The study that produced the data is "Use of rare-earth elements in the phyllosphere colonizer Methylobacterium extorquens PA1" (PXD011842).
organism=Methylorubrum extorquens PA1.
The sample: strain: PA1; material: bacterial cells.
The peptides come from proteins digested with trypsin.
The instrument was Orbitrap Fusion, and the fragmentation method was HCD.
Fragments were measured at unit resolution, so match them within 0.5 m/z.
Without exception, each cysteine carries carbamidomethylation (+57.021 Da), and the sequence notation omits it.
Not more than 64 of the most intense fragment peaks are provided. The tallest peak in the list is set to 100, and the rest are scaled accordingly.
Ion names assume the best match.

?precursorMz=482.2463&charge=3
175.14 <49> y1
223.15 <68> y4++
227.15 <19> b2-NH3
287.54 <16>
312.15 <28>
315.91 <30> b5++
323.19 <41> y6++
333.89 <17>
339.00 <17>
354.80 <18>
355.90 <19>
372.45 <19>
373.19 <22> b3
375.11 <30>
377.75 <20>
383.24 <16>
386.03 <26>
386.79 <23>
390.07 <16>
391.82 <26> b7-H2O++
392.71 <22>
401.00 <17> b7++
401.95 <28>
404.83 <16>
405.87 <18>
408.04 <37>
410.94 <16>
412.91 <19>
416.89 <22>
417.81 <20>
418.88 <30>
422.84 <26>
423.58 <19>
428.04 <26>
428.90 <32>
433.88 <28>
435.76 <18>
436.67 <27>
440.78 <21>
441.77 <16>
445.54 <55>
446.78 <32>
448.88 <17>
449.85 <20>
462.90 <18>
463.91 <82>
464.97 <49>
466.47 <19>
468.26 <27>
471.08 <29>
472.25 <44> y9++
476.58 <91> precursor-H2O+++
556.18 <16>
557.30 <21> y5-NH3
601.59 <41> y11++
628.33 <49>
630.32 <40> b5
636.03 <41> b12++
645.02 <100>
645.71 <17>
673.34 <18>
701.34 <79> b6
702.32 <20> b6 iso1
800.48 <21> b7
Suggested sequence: SREEQAVAEGGRR
Confidence in the match: 99%
Also possible: none
Chemical formula: C56H97N23O22; Mass error: -0.5 ppm; Intensity explained: 35%; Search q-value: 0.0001; Species: Methylorubrum extorquens; Order not fixed by the main ion series: S1-R2, A8-E9, G10-R12